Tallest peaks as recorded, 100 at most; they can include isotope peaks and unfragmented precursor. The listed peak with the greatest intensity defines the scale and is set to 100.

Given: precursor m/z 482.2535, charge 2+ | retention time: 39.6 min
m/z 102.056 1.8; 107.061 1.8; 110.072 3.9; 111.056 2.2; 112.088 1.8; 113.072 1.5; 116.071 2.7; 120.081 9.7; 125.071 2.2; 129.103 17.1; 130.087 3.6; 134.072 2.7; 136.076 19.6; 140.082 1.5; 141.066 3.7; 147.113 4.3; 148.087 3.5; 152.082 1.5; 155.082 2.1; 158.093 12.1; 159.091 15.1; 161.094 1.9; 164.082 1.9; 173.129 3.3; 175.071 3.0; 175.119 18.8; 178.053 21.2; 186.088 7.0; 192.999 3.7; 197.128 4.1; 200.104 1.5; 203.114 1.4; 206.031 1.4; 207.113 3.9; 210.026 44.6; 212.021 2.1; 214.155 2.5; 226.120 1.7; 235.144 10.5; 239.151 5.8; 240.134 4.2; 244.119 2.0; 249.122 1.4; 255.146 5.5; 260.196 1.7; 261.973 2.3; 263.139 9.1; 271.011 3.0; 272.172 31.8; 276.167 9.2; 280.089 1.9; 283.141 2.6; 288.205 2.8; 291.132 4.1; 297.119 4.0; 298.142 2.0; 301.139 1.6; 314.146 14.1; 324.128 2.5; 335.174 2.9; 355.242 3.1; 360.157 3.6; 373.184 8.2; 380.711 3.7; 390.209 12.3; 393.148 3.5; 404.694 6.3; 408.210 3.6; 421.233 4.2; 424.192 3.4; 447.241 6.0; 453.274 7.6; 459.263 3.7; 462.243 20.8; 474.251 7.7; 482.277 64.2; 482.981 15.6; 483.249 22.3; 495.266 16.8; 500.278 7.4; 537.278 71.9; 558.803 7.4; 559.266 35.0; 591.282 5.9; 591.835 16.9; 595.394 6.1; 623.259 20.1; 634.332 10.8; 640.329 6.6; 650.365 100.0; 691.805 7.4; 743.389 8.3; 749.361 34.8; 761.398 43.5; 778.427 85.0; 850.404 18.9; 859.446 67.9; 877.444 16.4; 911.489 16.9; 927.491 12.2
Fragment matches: [(112.088, "imm(R-NH3)"), (120.081, "imm(F)"), (158.093, "a2"), (175.119, "y1"), (186.088, "b2"), (276.167, "y2"), (297.119, "b3-NH3"), (314.146, "b3"), (373.184, "y3-NH3"), (380.711, "y6-H2O^2"), (390.209, "y3"), (537.278, "y4"), (650.365, "y5"), (761.398, "y6-NH3"), (778.427, "y6")]
Putative peptide: NAQLFNTR
Reliability: confident, 99%
Mass error: -1.0 ppm
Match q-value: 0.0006
Protein's organism: Chlamydomonas reinhardtii
Measured neutral mass: 962.492 Da
Residues whose order the peaks leave open: N1-A2

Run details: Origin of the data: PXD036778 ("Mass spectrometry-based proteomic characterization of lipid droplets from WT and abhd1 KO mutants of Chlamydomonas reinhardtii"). The sample was obtained from Chlamydomonas reinhardtii. Sample details: material: isolated lipid droplets; treatment: nitrogen starvation; genotype: abhd1-2 knockout. The digesting enzyme was trypsin. Mass spectrometer: Q Exactive HF.